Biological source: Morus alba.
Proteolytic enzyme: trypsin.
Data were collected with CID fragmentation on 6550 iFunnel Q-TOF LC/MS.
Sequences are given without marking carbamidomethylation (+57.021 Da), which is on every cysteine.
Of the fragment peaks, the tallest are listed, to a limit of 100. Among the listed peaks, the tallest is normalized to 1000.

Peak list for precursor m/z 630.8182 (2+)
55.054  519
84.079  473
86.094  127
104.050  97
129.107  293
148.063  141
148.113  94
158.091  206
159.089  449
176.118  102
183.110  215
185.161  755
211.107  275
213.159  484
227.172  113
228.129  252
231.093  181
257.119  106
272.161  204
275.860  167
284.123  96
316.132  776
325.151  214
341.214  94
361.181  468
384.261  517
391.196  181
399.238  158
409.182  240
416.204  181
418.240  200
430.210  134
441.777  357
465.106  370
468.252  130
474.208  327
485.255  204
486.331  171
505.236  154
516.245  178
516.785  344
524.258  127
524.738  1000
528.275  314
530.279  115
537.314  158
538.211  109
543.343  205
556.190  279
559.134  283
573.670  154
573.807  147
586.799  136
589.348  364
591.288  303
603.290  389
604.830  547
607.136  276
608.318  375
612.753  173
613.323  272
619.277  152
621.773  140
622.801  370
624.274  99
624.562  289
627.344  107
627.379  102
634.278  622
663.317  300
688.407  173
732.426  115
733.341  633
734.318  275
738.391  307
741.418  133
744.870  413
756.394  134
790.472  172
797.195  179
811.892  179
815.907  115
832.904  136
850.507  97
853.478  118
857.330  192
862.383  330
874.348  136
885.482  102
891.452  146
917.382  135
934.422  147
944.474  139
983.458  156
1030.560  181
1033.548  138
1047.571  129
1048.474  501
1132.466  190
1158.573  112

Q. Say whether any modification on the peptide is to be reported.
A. Negative.

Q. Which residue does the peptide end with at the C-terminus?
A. Residue: arginine (R).

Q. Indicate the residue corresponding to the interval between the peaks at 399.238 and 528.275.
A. Between the peaks lies a gap of 129.037, matching glutamate (E), for which the residue mass is 129.043.

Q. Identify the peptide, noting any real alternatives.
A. LVWEVEGSGER (99%)

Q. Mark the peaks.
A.
361.181 → y_3
505.236 → y_5
634.278 → y_6
733.341 → y_7
862.383 → y_8
1048.474 → y_9
524.738 → y_9(2+)
213.159 → b_2
399.238 → b_3
528.275 → b_4
627.344 → b_5
756.394 → b_6
158.091 → y_1-NH3
430.210 → y_4-H2O
738.391 → b_6-H2O
185.161 → a_2
86.094 → imm. L/I
159.089 → imm. W

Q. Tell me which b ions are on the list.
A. b2, b3, b4, b5 and b6.

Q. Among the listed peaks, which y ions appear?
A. y3, y5, y6, y7, y8 and y9.

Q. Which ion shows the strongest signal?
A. Ion y_9(2+) is the peak at m/z 524.738: the last 9 residues (WEVEGSGER), charge 2+.

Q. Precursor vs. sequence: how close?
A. Compared with the calculated m/z (630.8146), the error amounts to +5.7 ppm.